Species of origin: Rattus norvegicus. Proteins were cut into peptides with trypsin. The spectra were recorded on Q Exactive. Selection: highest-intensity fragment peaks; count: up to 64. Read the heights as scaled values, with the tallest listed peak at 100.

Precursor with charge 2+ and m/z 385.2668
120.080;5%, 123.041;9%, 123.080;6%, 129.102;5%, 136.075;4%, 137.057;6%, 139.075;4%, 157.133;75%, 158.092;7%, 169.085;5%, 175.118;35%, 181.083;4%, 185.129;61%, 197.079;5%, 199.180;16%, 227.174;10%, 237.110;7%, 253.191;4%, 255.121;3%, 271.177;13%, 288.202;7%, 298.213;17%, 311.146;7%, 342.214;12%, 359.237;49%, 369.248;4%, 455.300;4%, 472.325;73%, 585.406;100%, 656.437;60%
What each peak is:
  157.133 a2
  158.092 y1-17
  175.118 y1
  185.129 b2
  199.180 internal IL-28
  227.174 internal IL
  271.177 y2-17
  288.202 y2
  298.213 b3
  342.214 y3-17
  359.237 y3
  369.248 internal AILA
  455.300 y4-17
  472.325 y4
  585.406 y5
  656.437 y6
Leading candidate: LAILALR
Reliability: 90%
Modifications: none
Formula: C36H68N10O8
Calculated mass: 768.5222 Da
Precursor mass error: -4.0 ppm
Bonds covered: 6 of 6
Residues whose order the peaks leave open: none